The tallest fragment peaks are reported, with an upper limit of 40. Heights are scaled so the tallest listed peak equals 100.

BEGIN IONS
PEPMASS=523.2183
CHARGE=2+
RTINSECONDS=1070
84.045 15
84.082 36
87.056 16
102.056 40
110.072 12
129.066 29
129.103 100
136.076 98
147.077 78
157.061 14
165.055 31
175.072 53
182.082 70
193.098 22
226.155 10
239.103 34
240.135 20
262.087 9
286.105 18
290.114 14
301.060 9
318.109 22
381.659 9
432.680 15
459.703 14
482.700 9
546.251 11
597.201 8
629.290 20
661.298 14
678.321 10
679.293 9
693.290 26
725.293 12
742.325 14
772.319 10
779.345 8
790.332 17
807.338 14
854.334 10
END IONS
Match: SSEKGGM[+15.9949]NGY
Match confidence: 0.99
Close rivals: nothing close
PTMs: oxidation on M7 | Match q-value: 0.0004 | Order not fixed by the main ion series: K4-G6
Matched peaks:
mz,ion
182.082,y1
239.103,y2
742.325,y7
175.072,b2
546.251,b6
693.290,b7
807.338,b8
432.680,b9++
597.201,y6-NH3
678.321,y7-CH4SO
725.293,y7-NH3
854.334,y8-NH3
157.061,b2-H2O
286.105,b3-H2O
629.290,b7-CH4SO
147.077,a2
262.087,int M[+15.9949]N
84.045,imm. E-H2O
84.082,imm. K-NH3
87.056,imm. N
102.056,imm. E
136.076,imm. Y

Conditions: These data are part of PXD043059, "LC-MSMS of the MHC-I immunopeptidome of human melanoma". The sample is from Homo sapiens. Recorded for this sample: extract: MHC class I immunoprecipitated peptides. Sample preparation did not include digestion with a protease. Spectra from orbitrap.